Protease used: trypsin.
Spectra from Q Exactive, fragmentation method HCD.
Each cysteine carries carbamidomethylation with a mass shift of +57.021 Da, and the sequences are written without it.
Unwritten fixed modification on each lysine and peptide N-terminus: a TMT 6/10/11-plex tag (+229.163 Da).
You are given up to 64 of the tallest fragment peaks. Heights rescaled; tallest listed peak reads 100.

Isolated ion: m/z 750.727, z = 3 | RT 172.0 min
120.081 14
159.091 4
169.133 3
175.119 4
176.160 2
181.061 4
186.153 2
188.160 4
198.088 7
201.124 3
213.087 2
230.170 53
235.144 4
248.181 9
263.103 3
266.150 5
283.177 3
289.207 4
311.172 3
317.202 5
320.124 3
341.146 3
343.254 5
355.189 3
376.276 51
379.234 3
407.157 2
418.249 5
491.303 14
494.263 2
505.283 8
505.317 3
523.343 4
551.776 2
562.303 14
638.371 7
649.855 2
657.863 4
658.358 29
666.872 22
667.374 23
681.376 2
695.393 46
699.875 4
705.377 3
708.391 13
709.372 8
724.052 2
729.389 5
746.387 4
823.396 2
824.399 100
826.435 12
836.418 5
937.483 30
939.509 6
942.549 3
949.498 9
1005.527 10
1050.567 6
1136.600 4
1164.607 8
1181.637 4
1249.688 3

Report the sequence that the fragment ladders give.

The 3+ precursor at m/z 750.727 corresponds to a neutral mass of 2249.159 Da.

y series, C-terminal end first, starting from the mass of water plus a proton (19.018):
y1 376.276: +357.258 = K(+229.16)
y2 491.303: +115.027 = D
y3 638.371: +147.068 = F
y4 695.393: +57.022 = G
y5 826.435: +131.042 = M
y6 939.509: +113.074 = L/I
Subtract the last y ion from the whole peptide (MH+): 1310.66 = a gap, not read here

For the b series, read from the N-terminus and start from a proton (1.007):
b1 317.202: +316.195 = S with the terminal +229.16
b2 418.249: +101.047 = T
b3 505.283: +87.034 = S
b4 562.303: +57.020 = G
b5 709.372: +147.069 = F
b6 824.399: +115.027 = D
b7 937.483: +113.084 = L/I
b8 1050.567: +113.084 = L/I
b9 1164.607: +114.040 = N

Joining the ladders at b 1164.607 and y 939.509: 147.06 = M(+15.99)

So the match is STSGFDIINM[+15.9949]LMGFDK, and its mass works out to 2249.148 Da. The steps do not tell L from I, so the letters chosen there are not shown by the ladders.

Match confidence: very likely
Annotated peaks: imm(F) = 120.081; intact tag = 230.170; FD internal = 263.103; a1 = 289.207; b1 = 317.202; GFD internal = 320.124; y1 = 376.276; SGFD internal = 407.157; b2 = 418.249; y2 = 491.303; b3 = 505.283; b4 = 562.303; y3 = 638.371; a5 = 681.376; y4 = 695.393; y10-NH3 2+ = 705.377; b5 = 709.372; p-CH4SO 3+ = 729.389; b6 = 824.399; y5 = 826.435; y12-NH3 2+ = 836.418; b7 = 937.483; y6 = 939.509; b8 = 1050.567; y8-CH4SO = 1136.600; b9 = 1164.607; y9-CH4SO = 1249.688